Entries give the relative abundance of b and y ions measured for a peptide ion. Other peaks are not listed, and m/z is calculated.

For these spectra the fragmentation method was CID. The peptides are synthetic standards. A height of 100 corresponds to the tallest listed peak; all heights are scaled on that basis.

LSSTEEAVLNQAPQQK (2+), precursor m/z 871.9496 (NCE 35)
275.171 2 <y2>, 288.155 1 <b3>, 389.203 1 <b4>, 403.230 1 <y3>, 500.283 100 <y4>
513.291 1 <y9 2+>, 518.246 1 <b5>, 571.320 33 <y5>, 613.330 1 <y11 2+>, 647.288 1 <b6>
677.852 1 <y12 2+>, 699.378 11 <y6>, 718.325 3 <b7>, 728.376 1 <y13 2+>, 771.892 1 <y14 2+>
813.421 40 <y7>, 815.408 1 <y15 2+>, 817.394 17 <b8>, 926.505 39 <y8>, 930.478 12 <b9>
1025.574 13 <y9>, 1044.521 7 <b10>, 1096.611 9 <y10>, 1172.579 23 <b11>, 1225.654 17 <y11>
1243.616 76 <b12>, 1340.669 1 <b13>, 1354.696 2 <y12>, 1455.744 1 <y13>, 1468.728 3 <b14>
1542.776 1 <y14>, 1596.786 6 <b15>, 1629.808 1 <y15>

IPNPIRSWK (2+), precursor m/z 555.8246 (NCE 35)
211.144 3 <b2>, 325.187 3 <b3>, 333.192 1 <y2>, 345.208 2 <y5 2+>, 346.216 1 <b6 2+>
420.224 2 <y3>, 422.240 1 <b4>, 450.756 19 <y7 2+>, 482.772 2 <b8 2+>, 499.283 100 <y8 2+>
535.324 4 <b5>, 576.325 1 <y4>, 689.409 2 <y5>, 691.425 2 <b6>, 778.457 2 <b7>
786.462 23 <y6>, 900.505 12 <y7>, 964.536 4 <b8>, 997.558 2 <y8>

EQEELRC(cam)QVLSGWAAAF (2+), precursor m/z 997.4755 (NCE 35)
308.160 1 <y3>, 379.198 3 <y4>, 387.151 1 <b3>, 516.194 3 <b4>, 537.238 1 <b8 2+>
565.277 2 <y5>, 622.298 4 <y6>, 629.278 3 <b5>, 643.314 2 <b10 2+>, 683.340 1 <y12 2+>
686.830 2 <b11 2+>, 709.330 10 <y7>, 715.341 4 <b12 2+>, 785.379 13 <b6>, 804.404 3 <y14 2+>
808.380 19 <b13 2+>, 822.414 29 <y8>, 843.899 24 <b14 2+>, 868.925 2 <y15 2+>, 879.417 69 <b15 2+>
914.936 100 <b16 2+>, 921.483 5 <y9>, 945.409 4 <b7>, 1049.542 1 <y10>, 1073.468 8 <b8>
1172.536 32 <b9>, 1209.572 4 <y11>, 1285.620 39 <b10>, 1365.673 6 <y12>, 1372.653 21 <b11>
1429.674 7 <b12>, 1478.757 3 <y13>, 1607.800 1 <y14>, 1615.753 14 <b13>, 1686.790 3 <b14>
1736.842 1 <y15>, 1757.828 1 <b15>

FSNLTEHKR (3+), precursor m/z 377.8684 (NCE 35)
152.111 1 <y2 2+>, 175.119 3 <y1>, 220.640 8 <y3 2+>, 235.108 10 <b2>, 285.161 1 <y4 2+>
303.214 3 <y2>, 335.685 7 <y5 2+>, 349.151 2 <b3>, 392.227 6 <y6 2+>, 415.196 1 <b7 2+>
440.273 12 <y3>, 449.249 79 <y7 2+>, 462.235 1 <b4>, 479.243 1 <b8 2+>, 492.765 100 <y8 2+>
563.282 1 <b5>, 569.315 2 <y4>, 670.363 3 <y5>, 692.325 1 <b6>, 783.447 1 <y6>
829.384 1 <b7>

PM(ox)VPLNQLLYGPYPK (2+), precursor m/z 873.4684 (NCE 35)
244.166 1 <y2>, 245.095 3 <b2>, 344.164 22 <b3>, 407.229 1 <y3>, 441.217 1 <b4>
504.282 4 <y4>, 539.800 1 <y9 2+>, 554.301 3 <b5>, 561.303 18 <y5>, 653.364 1 <y11 2+>
668.344 4 <b6>, 724.366 15 <y6>, 751.424 10 <y13 2+>, 796.402 4 <b7>, 824.942 1 <y14 2+>
837.451 10 <y7>, 909.486 3 <b8>, 950.535 9 <y8>, 1022.570 4 <b9>, 1078.593 7 <y9>
1185.634 8 <b10>, 1192.636 9 <y10>, 1242.655 3 <b11>, 1305.720 3 <y11>, 1339.708 1 <b12>
1402.773 100 <y12>, 1501.841 16 <y13>, 1502.771 18 <b13>, 1599.824 1 <b14>, 1648.877 1 <y14>

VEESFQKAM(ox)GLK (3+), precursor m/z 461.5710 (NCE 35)
130.602 1 <y2 2+>, 147.113 1 <y1>, 159.113 1 <y3 2+>, 229.118 23 <b2>, 260.197 1 <y2>
268.149 1 <y5 2+>, 317.218 1 <y3>, 332.197 2 <y6 2+>, 358.161 2 <b3>, 396.226 1 <y7 2+>
424.711 1 <b7 2+>, 445.193 2 <b4>, 464.254 1 <y4>, 469.760 3 <y8 2+>, 513.276 14 <y9 2+>
535.291 2 <y5>, 577.797 100 <y10 2+>, 592.261 1 <b5>, 642.319 81 <y11 2+>, 663.386 2 <y6>
720.320 1 <b6>, 791.444 1 <y7>, 848.415 1 <b7>, 919.452 1 <b8>, 938.513 1 <y8>
1025.545 1 <y9>, 1123.509 1 <b10>

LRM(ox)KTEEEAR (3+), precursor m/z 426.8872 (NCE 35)
175.119 21 <y1>, 209.118 3 <b3 2+>, 246.156 95 <y2>, 270.192 15 <b2>, 273.165 35 <b4 2+>
323.689 9 <b5 2+>, 367.669 24 <y6 2+>, 375.199 31 <y3>, 388.210 2 <b6 2+>, 504.241 98 <y4>
505.235 35 <y8 2+>, 545.323 100 <b4>, 633.284 43 <y5>, 734.332 9 <y6>, 775.413 8 <b6>

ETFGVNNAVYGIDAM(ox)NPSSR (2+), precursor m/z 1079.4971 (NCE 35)
349.183 1 <y3>, 378.166 1 <b3>, 435.187 1 <b4>, 446.236 16 <y4>, 532.245 1 <y10 2+>
534.256 4 <b5>, 560.279 14 <y5>, 648.299 1 <b6>, 663.311 1 <y12 2+>, 707.314 10 <y6>
762.342 3 <b7>, 778.351 20 <y7>, 812.873 1 <y15 2+>, 833.379 5 <b8>, 862.407 2 <y16 2+>
890.918 7 <y17 2+>, 893.378 73 <y8>, 932.447 13 <b9>, 964.452 18 <y18 2+>, 1006.462 11 <y9>
1014.976 1 <y19 2+>, 1063.484 64 <y10>, 1095.510 4 <b10>, 1152.532 3 <b11>, 1226.547 100 <y11>
1265.616 13 <b12>, 1325.615 29 <y12>, 1380.643 7 <b13>, 1396.653 11 <y13>, 1451.680 3 <b14>
1510.695 10 <y14>, 1598.716 3 <b15>, 1624.738 13 <y15>, 1712.758 5 <b16>, 1723.807 1 <y16>
1780.828 1 <y17>, 1809.811 1 <b17>, 1896.843 1 <b18>, 1983.875 1 <b19>

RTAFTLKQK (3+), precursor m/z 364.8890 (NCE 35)
138.089 1 <y2 2+>, 147.113 25 <y1>, 165.100 1 <b3 2+>, 202.137 4 <y3 2+>, 258.156 49 <b2>
258.679 49 <y4 2+>, 275.171 26 <y2>, 289.158 15 <b5 2+>, 309.203 39 <y5 2+>, 329.193 97 <b3>
345.700 15 <b6 2+>, 382.737 9 <y6 2+>, 403.266 58 <y3>, 418.255 17 <y7 2+>, 468.779 5 <y8 2+>
473.777 68 <b8 2+>, 476.262 100 <b4>, 516.350 61 <y4>, 577.309 45 <b5>, 617.398 27 <y5>
690.393 18 <b6>, 764.466 1 <y6>, 818.488 11 <b7>, 835.504 1 <y7>, 936.551 1 <y8>

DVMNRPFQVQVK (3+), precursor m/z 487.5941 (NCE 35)
147.113 1 <y1>, 215.103 8 <b2>, 246.181 1 <y2>, 301.187 1 <y5 2+>, 308.647 1 <b5 2+>
346.143 1 <b3>, 357.174 1 <b6 2+>, 374.240 1 <y3>, 423.248 1 <y7 2+>, 430.708 1 <b7 2+>
460.186 1 <b4>, 473.308 1 <y4>, 494.737 1 <b8 2+>, 501.298 2 <y8 2+>, 544.271 1 <b9 2+>
558.320 10 <y9 2+>, 601.367 1 <y5>, 608.301 1 <b10 2+>, 616.287 1 <b5>, 623.840 100 <y10 2+>
657.835 1 <b11 2+>, 713.340 1 <b6>, 748.435 1 <y6>, 845.488 1 <y7>, 860.408 1 <b7>
988.467 1 <b8>, 1001.589 1 <y8>

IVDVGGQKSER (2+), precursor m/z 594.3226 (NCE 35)
175.119 4 <y1>, 213.160 9 <b2>, 304.162 2 <y2>, 324.177 3 <y5 2+>, 328.187 35 <b3>
352.688 2 <y6 2+>, 381.199 11 <y7 2+>, 391.194 14 <y3>, 399.229 9 <b8 2+>, 427.255 4 <b4>
430.733 93 <y8 2+>, 484.277 7 <b5>, 488.246 100 <y9 2+>, 507.267 2 <b10 2+>, 519.289 14 <y4>
537.781 31 <y10 2+>, 541.298 3 <b6>, 647.347 4 <y5>, 669.357 5 <b7>, 704.369 19 <y6>
761.390 90 <y7>, 797.452 3 <b8>, 860.458 21 <y8>, 884.484 1 <b9>, 975.485 50 <y9>
1013.526 13 <b10>, 1074.554 1 <y10>

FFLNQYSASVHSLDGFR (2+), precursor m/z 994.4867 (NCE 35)
295.144 4 <b2>, 322.187 1 <y2>, 379.209 54 <y3>, 408.228 4 <b3>, 494.236 11 <y4>
509.259 1 <y9 2+>, 522.271 4 <b4>, 544.778 1 <y10 2+>, 588.294 2 <y11 2+>, 607.320 10 <y5>
650.330 8 <b5>, 669.826 3 <y12 2+>, 691.330 1 <b12 2+>, 694.352 56 <y6>, 733.855 5 <y13 2+>
790.876 16 <y14 2+>, 805.386 1 <b14 2+>, 813.393 13 <b6>, 831.411 100 <y7>, 847.418 41 <y15 2+>
900.425 4 <b7>, 907.431 1 <b16 2+>, 920.952 4 <y16 2+>, 930.479 25 <y8>, 971.462 9 <b8>
1017.511 51 <y9>, 1058.494 4 <b9>, 1088.548 37 <y10>, 1157.563 10 <b10>, 1175.580 78 <y11>
1294.621 29 <b11>, 1338.644 50 <y12>, 1381.654 8 <b12>, 1466.702 11 <y13>, 1494.738 6 <b13>
1580.745 6 <y14>, 1609.765 34 <b14>, 1666.786 1 <b15>, 1693.829 2 <y15>, 1813.854 4 <b16>

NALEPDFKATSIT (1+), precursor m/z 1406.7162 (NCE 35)
421.229 1 <y4>, 428.214 1 <b4>, 492.266 1 <y5>, 620.361 6 <y6>, 640.294 1 <b6>
767.430 25 <y7>, 787.362 9 <b7>, 882.457 1 <y8>, 915.457 9 <b8>, 979.509 58 <y9>
986.494 28 <b9>, 1087.542 32 <b10>, 1108.552 9 <y10>, 1174.574 20 <b11>, 1221.636 8 <y11>
1287.658 100 <b12>, 1292.673 5 <y12>